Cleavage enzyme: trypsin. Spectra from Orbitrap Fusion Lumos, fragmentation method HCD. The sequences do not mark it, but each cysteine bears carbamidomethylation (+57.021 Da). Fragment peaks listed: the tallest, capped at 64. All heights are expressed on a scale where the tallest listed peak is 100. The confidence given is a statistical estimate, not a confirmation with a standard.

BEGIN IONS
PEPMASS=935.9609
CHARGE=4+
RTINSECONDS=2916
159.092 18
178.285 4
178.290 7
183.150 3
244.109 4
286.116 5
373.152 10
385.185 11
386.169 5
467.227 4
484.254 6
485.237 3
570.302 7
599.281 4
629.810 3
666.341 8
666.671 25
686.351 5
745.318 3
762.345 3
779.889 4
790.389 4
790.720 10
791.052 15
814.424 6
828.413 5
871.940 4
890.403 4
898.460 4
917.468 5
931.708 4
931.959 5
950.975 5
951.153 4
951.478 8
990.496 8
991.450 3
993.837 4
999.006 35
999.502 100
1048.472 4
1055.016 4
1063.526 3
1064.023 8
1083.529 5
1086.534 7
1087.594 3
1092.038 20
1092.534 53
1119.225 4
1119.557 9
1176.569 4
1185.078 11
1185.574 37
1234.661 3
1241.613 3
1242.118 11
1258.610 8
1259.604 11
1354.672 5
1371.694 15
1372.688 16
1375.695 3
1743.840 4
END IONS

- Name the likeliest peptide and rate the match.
  1. NGNVVDYQTGPIIWGEPGTN[Deamidated]GQHAFYQLIHQGTK	secure

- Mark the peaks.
    999.502 y18 2+
  1092.534 y20 2+
  1185.574 y21 2+
  666.671 y18 3+
  159.092 imm. W
  1372.688 b13 isotope
  791.052 y21 3+ isotope
  1371.694 b13
  1259.604 b12 isotope
  385.185 b4
  1242.118 y22 2+
  373.152 int. WGE
  790.720 y21 3+
  1119.557 y30 3+
  1258.610 b12
  990.496 y18-H2O 2+
  1064.023 y19 2+
  951.478 y26 3+ isotope
  1086.534 y29 3+
  570.302 y5
  814.424 y14 2+
  484.254 b5
  917.468 y25 3+
  286.116 b3
  828.413 y22 3+
  1354.672 b13-NH3
  950.975 y17 2+
  931.959 parent-NH3 4+ isotope
  1083.529 y20-H2O 2+
  1048.472 b10
  1743.840 b16
  871.940 y15 2+
  1055.016 y19-H2O 2+
  244.109 int. WG
  890.403 b8
  1176.569 y21-H2O 2+
  599.281 b6
  898.460 y24 3+
  931.708 parent-NH3 4+
  993.837 y27 3+
  951.153 y26 3+
  467.227 b5-NH3
  762.345 b7
  1234.661 y10
  991.450 b9
  1375.695 y25 2+
  1087.594 y9
  745.318 b7-NH3

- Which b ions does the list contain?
  b3, b4, b5, b6, b7, b8, b9, b10, b12, b13 and b16.

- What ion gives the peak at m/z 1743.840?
  m/z 1743.840, ion b16, the first 16 residues (NGNVVDYQTGPIIWGE), charge 1+.

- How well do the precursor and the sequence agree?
  Compared with the calculated m/z (935.9578), the error amounts to +3.4 ppm.

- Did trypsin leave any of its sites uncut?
  Zero.